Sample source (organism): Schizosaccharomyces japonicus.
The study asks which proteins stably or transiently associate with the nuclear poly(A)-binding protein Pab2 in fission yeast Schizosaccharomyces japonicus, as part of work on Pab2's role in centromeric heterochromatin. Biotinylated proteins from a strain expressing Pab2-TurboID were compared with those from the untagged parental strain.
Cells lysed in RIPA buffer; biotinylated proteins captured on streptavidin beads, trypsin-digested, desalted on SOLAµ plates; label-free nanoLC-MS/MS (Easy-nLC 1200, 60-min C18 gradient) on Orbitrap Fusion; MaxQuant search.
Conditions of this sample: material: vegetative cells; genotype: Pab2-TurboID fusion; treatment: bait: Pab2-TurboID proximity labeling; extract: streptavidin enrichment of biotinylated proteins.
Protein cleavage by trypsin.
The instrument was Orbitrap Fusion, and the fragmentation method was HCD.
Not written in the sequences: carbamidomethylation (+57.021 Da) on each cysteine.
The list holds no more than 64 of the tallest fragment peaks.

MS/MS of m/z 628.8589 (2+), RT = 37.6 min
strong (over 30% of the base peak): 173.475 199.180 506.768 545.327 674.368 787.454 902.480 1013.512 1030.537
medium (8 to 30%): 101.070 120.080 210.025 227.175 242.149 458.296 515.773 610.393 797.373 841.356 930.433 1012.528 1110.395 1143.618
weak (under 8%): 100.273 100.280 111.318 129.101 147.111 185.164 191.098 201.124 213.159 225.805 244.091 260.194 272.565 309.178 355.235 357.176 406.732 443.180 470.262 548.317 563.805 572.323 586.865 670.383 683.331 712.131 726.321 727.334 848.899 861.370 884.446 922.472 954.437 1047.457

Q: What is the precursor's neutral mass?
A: Result 1255.703 Da; calc: (m/z − 1.00728) × 2.

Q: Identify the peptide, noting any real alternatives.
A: ILQDLESPTLK
Probability: 99%

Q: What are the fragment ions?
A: 101.07 -> Q immonium, 129.10 -> y1-H2O, 147.11 -> y1, 199.18 -> a2, 227.18 -> b2, 242.15 -> internal LQ, 244.09 -> internal QD, 260.19 -> y2, 355.24 -> b3, 357.18 -> internal LQD, 458.30 -> y4, 470.26 -> b4, 506.77 -> y9-H2O++, 515.77 -> y9++, 545.33 -> y5, 563.81 -> y10-NH3++, 572.32 -> y10++, 674.37 -> y6, 787.45 -> y7, 902.48 -> y8, 1012.53 -> y9-H2O, 1013.51 -> y9-NH3, 1030.54 -> y9, 1143.62 -> y10

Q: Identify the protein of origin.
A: Valine--tRNA ligase, mitochondrial (vrs1, B6JVM8), residues 88 to 98.